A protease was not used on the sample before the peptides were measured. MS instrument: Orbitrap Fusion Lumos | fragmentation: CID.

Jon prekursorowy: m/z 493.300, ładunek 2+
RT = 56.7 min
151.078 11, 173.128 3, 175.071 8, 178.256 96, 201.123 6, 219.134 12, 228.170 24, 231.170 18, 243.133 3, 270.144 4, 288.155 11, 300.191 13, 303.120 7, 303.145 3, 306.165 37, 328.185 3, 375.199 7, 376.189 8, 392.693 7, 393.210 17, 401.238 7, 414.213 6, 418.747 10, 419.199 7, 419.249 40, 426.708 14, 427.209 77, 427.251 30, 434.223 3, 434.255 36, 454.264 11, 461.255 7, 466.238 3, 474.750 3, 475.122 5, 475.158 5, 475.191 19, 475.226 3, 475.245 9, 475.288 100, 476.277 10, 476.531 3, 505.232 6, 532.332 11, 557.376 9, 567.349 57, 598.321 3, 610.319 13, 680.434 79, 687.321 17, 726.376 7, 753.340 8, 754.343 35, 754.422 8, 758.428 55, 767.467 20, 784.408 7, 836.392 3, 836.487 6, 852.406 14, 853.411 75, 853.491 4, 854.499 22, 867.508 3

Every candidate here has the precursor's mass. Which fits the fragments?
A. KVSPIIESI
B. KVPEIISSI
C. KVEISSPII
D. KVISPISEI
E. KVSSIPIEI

Choice B, KVPEIISSI.

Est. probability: 99%
Marked peaks:
y2-H2O: 201.123
y2: 219.134
b2: 228.170
y3-H2O: 288.155
y3: 306.165
y4-H2O: 401.238
b8-H2O(2+): 418.747
y4: 419.249
b4: 454.264
y5: 532.332
b5: 567.349
b6: 680.434
y7: 758.428
b7: 767.467
b8-H2O: 836.487
b8: 854.499